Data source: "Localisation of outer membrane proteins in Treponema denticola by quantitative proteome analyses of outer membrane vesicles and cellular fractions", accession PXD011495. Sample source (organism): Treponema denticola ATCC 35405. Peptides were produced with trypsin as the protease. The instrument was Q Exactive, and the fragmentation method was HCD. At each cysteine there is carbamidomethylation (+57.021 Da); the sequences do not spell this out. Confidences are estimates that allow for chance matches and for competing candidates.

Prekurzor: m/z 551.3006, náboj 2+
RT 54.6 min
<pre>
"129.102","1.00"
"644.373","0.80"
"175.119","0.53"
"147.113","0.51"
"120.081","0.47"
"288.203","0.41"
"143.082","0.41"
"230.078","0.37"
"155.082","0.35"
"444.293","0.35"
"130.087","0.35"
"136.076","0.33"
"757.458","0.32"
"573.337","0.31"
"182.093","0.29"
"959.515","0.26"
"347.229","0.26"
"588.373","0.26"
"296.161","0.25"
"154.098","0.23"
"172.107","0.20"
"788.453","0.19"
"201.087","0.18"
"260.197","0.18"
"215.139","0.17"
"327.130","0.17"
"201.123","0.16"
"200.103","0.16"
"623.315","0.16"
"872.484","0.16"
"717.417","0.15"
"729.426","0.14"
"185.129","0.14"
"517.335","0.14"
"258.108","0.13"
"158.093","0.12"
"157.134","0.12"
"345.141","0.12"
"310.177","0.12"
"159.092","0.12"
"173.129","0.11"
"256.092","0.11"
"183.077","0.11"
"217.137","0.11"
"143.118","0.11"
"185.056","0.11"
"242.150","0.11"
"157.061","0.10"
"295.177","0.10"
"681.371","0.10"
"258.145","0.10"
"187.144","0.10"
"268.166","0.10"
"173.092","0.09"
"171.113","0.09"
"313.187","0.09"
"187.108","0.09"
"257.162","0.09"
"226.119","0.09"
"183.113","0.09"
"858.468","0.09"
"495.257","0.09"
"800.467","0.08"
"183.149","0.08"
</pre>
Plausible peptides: {"AASDIAEGLVR": "99%"}
Formula: C46H80N14O17
Theoretical neutral mass: 1100.5826 Da
Matched intensity: 28%
Bonds covered: 7 of 10
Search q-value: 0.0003
Protein: L-methionine gamma-lyase (megL, Q73KL7)
Order not fixed by the main ion series: G8-V10
Peak labels:
<pre>
"129.102","1.00" <?>
"644.373","0.80" <y6>
"175.119","0.53" <y1>
"147.113","0.51" <?>
"120.081","0.47" <?>
"288.203","0.41" <?>
"143.082","0.41" <b2>
"230.078","0.37" <?>
"155.082","0.35" <?>
"444.293","0.35" <y4>
"130.087","0.35" <?>
"136.076","0.33" <?>
"757.458","0.32" <y7>
"573.337","0.31" <y5>
"182.093","0.29" <?>
"959.515","0.26" <y9>
"347.229","0.26" <?>
"588.373","0.26" <?>
"296.161","0.25" <?>
"154.098","0.23" <?>
"172.107","0.20" <?>
"788.453","0.19" <?>
"201.087","0.18" <?>
"260.197","0.18" <?>
"215.139","0.17" <?>
"327.130","0.17" <b4-H2O>
"201.123","0.16" <?>
"200.103","0.16" <?>
"623.315","0.16" <?>
"872.484","0.16" <y8>
"717.417","0.15" <?>
"729.426","0.14" <?>
"185.129","0.14" <?>
"517.335","0.14" <?>
"258.108","0.13" <int AEG>
"158.093","0.12" <y1-NH3>
"157.134","0.12" <?>
"345.141","0.12" <b4>
"310.177","0.12" <?>
"159.092","0.12" <?>
"173.129","0.11" <?>
"256.092","0.11" <?>
"183.077","0.11" <?>
"217.137","0.11" <?>
"143.118","0.11" <?>
"185.056","0.11" <?>
"242.150","0.11" <?>
"157.061","0.10" <?>
"295.177","0.10" <?>
"681.371","0.10" <?>
"258.145","0.10" <?>
"187.144","0.10" <?>
"268.166","0.10" <?>
"173.092","0.09" <?>
"171.113","0.09" <?>
"313.187","0.09" <?>
"187.108","0.09" <?>
"257.162","0.09" <y2-NH3>
"226.119","0.09" <?>
"183.113","0.09" <?>
"858.468","0.09" <?>
"495.257","0.09" <?>
"800.467","0.08" <?>
"183.149","0.08" <?>
</pre>
Probable second peptide in the scan: QALAEAGLSLK, charge 2, m/z 550.82; its peaks: y1 147.113, b2 200.103, y2 260.197, b3 313.187, y3 347.229, y5 517.335, y6 588.373, y7 717.417, y8 788.453